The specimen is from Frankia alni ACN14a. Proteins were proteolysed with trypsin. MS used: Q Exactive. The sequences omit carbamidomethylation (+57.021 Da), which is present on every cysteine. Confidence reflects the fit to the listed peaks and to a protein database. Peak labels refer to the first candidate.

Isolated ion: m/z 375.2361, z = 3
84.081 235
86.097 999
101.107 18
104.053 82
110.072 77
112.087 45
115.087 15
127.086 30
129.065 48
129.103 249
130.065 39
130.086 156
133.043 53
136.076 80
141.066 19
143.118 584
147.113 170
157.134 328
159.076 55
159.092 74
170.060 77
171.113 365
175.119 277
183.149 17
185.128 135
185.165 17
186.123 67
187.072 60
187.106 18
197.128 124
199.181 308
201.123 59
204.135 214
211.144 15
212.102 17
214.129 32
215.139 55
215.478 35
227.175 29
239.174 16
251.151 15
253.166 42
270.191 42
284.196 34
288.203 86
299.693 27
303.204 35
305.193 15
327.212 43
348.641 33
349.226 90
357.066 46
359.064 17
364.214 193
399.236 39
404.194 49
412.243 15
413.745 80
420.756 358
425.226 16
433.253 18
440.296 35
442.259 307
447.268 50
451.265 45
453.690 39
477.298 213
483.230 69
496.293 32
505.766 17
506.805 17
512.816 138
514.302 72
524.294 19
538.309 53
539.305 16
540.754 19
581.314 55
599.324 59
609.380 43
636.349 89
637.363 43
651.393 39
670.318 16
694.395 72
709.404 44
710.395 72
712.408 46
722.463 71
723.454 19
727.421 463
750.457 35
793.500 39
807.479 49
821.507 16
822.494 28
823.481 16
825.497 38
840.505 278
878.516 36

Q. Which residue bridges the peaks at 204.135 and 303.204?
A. With a residue mass of 99.068, valine (V) matches the gap of 99.069.

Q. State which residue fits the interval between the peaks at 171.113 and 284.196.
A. Peak-to-peak difference 113.083; matches leucine or isoleucine (L/I), residue mass 113.084.

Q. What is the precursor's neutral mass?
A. That works out to 1122.686 Da: (m/z − 1.00728) × 3.

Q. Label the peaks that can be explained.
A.
147.113,y1
204.135,y2
303.204,y3
514.302,y5
727.421,y7
364.214,y7++
840.505,y8
420.756,y8++
477.298,y9++
512.816,y10++
171.113,b2
284.196,b3
821.507,b8
129.103,y1-H2O
130.086,y1-NH3
186.123,y2-H2O
187.106,y2-NH3
399.236,y4-H2O
710.395,y7-NH3
823.481,y8-NH3
412.243,y8-NH3++
143.118,a2
793.500,a8
157.134,internal-AL-CO
185.128,internal-AL
199.181,internal-LI-CO
212.102,internal-PN
214.129,internal-GR
227.175,internal-LI
327.212,internal-IGR
425.226,internal-GRPN
440.296,internal-LIGR
84.081,imm K-NH3
86.097,imm L/I
101.107,imm K
112.087,imm R-NH3

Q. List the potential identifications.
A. VALIGRPNVGK
ID confidence: 0.99

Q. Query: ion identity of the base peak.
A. Peak m/z 86.097 -> imm L/I: the immonium ion of leucine or isoleucine.

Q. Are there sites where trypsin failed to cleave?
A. Zero.

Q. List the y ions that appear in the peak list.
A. y1, y2, y3, y5, y7, y8, y9 and y10.

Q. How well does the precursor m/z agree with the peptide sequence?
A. Using the theoretical m/z of 375.2364, one obtains an error of -0.8 ppm.